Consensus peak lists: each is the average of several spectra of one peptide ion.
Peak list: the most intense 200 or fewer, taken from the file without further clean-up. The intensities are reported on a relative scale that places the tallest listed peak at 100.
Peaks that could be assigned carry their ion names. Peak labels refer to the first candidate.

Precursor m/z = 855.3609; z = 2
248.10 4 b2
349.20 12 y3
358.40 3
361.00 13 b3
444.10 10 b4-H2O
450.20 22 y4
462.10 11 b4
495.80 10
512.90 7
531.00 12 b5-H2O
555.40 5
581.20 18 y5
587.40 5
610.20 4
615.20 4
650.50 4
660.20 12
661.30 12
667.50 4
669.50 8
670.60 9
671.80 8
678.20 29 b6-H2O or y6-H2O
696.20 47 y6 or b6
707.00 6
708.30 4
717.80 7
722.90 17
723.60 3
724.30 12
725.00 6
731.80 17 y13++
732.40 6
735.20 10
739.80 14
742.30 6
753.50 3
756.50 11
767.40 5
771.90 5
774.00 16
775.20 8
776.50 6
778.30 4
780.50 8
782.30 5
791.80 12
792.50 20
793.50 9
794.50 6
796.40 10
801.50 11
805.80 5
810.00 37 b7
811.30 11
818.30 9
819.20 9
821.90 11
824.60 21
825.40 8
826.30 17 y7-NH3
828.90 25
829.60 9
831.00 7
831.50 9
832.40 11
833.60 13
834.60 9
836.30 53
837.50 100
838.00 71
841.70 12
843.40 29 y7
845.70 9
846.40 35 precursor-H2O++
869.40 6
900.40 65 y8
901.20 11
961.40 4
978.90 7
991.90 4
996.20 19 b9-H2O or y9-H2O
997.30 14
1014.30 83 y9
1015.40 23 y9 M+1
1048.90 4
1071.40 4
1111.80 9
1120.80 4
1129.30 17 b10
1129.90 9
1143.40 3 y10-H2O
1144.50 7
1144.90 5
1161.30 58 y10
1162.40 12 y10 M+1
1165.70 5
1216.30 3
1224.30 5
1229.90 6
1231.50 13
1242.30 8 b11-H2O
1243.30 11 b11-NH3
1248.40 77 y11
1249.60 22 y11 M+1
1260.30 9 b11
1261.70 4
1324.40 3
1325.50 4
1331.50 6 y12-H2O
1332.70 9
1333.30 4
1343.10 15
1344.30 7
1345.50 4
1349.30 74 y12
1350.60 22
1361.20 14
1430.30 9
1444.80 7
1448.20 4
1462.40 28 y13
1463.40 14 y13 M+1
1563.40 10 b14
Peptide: SC(cam)LTSFNGFDMTSDK
How sure: 99%
Modified residues: carbamidomethylation on C2; Theoretical neutral mass: 1708.7073 Da; Matched intensity: 47%; Backbone bonds with an ion: 11 of 14; Source protein: Small ribosomal subunit protein eS1A (rps101, Q09781); Residues: 95-109; Order not fixed by the main ion series: S1-C2, F9-D10, S13-D14

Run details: The specimen is from Schizosaccharomyces pombe. The method of fragmentation was CID. Low-resolution MS/MS; allow 0.5 m/z on fragment masses.